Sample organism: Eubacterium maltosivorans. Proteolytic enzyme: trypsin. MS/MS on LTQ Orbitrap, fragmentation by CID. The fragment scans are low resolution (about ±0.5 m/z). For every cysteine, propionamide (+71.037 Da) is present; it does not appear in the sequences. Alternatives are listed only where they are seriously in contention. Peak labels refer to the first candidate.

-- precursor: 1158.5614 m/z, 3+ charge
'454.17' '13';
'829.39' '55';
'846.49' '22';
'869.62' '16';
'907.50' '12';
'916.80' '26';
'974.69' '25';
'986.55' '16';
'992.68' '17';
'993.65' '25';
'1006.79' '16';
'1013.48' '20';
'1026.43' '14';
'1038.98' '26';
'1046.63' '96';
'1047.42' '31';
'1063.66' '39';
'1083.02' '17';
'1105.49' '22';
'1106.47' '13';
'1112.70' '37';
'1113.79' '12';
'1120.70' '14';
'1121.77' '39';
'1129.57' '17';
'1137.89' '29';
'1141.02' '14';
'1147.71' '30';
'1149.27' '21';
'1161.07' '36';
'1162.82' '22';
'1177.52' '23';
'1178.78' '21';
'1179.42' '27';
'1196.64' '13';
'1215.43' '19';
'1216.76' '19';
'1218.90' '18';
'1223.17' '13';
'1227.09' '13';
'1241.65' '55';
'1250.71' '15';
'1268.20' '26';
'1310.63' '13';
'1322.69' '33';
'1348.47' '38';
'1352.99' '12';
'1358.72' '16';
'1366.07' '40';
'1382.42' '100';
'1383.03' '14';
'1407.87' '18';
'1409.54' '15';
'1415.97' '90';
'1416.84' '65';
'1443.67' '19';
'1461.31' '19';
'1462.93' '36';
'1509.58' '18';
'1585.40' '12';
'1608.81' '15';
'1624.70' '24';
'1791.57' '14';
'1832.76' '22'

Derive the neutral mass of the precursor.
Computed: 3472.662 Da. Method: (m/z − 1.00728) × 3.

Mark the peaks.
y8+ at 829.39, y15++ at 869.62, b18++ or y26+++ at 1006.79, y18++ at 1046.63, b19++ at 1063.66, y10+ at 1105.49, y10+ isotope at 1106.47, y30+++ at 1129.57, y11-H2O+ at 1215.43, y21++ at 1227.09, b22++ at 1241.65, b23++ at 1322.69, y12+ at 1348.47, b24++ at 1358.72, b13+ at 1382.42, y24++ at 1409.54, b25++ at 1415.97, y13-H2O+ at 1443.67, y26++ at 1509.58, y14+ at 1624.70

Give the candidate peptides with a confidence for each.
- SALANAENNHNMDPEKLYIDQIYADQGPTLK 0.99

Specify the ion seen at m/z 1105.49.
m/z 1105.49 corresponds to y10+, i.e. the last 10 residues (IYADQGPTLK), charge 1+.

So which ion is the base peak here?
The peak at m/z 1382.42 belongs to b13+, i.e. the first 13 residues (SALANAENNHNMD), charge 1+.